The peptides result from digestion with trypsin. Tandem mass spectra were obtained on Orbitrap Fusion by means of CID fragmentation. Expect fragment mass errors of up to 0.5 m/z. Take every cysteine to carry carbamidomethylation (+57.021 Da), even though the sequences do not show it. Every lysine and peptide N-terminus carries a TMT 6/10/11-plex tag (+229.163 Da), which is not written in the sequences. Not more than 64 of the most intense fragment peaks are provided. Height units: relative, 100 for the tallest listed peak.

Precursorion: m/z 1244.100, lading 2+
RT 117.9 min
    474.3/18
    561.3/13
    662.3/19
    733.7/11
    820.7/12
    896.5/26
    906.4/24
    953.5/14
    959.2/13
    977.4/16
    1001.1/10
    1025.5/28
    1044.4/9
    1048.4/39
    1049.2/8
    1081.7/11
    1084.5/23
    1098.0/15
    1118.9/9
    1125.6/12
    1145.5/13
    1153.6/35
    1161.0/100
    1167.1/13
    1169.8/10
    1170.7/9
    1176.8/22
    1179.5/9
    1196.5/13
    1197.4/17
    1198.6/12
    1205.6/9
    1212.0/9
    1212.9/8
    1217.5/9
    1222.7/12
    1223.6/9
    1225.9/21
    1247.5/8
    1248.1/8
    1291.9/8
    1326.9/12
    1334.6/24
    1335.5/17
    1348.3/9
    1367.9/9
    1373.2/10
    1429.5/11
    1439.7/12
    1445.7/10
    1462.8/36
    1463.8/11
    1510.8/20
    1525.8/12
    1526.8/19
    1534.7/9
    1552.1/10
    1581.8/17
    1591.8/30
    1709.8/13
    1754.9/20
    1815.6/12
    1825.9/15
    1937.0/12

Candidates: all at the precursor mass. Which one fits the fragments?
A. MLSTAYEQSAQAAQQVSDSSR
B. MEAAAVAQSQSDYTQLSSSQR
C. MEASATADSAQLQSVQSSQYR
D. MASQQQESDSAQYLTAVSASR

Choice A (MLSTAYEQSAQAAQQVSDSSR). Matched b and y ions per candidate: 22 for A, 4 for B, 3 for C and 1 for D.

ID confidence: secure
Annotated peaks:
- 474.3: b2
- 561.3: b3
- 662.3: b4
- 896.5: b6
- 906.4: y8
- 977.4: y9
- 1025.5: b7
- 1048.4: y10
- 1049.2: y10 iso1
- 1125.6: a8
- 1153.6: b8
- 1222.7: b9-H2O
- 1247.5: y12
- 1334.6: y13
- 1335.5: y13 iso1
- 1439.7: b11
- 1445.7: y14-NH3
- 1462.8: y14
- 1463.8: y14 iso1
- 1510.8: b12
- 1581.8: b13
- 1591.8: y15
- 1709.8: b14
- 1754.9: y16
- 1825.9: y17
- 1937.0: b16